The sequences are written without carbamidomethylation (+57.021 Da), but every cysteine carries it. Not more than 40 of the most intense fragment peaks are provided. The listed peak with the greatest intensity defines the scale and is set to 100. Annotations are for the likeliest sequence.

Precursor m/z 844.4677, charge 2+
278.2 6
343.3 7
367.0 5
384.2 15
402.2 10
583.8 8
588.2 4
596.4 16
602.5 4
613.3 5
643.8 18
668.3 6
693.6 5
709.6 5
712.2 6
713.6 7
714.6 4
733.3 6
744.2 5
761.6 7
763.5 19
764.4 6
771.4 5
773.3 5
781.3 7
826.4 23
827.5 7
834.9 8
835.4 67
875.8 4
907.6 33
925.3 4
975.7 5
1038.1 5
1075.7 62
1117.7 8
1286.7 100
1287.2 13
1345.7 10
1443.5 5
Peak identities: y3 +PVK 343.3, y6 +GPV 596.4, y7 +L 709.6, y9 +PT 907.6, y11 +PA 1075.7, y13 +PN 1286.7, y13^2 643.8, b4 402.2, b6 +PN 613.3, b8 +PA 781.3, b14 1345.7, b4-H2O 384.2, b8-H2O 763.5, precursor-H2O^2 835.4
Possible peptides:
* QTTAPNPAPTLGPVPVK (90%)
Modifications: none
Chemical formula: C76H126N20O23
Error: -5.7 ppm
Matched intensity: 69%
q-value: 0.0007
Organism: Prymnesium parvum
Residues whose order the peaks leave open: Q1-A4, P5-N6, P7-A8, P9-T10, G12-V14, P15-K17

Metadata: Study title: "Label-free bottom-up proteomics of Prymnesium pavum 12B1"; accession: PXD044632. Organism: Prymnesium parvum. Lyophilized cells lysed in urea/SDS buffer, sonicated, reduced (DTT), alkylated (IAA), trypsin digested; nanoLC C18 (150 mm) 183-min gradient, Orbitrap Fusion positive mode, data-dependent HCD with ion-trap MS2. Conditions of this sample: strain: 12B1; material: lyophilized cell pellet; extract: tryptic peptides (urea/SDS lysate). Proteolysis was carried out with trypsin. Fragment spectra were generated by CID and measured on Orbitrap Fusion. Fragment tolerance: 0.5 m/z.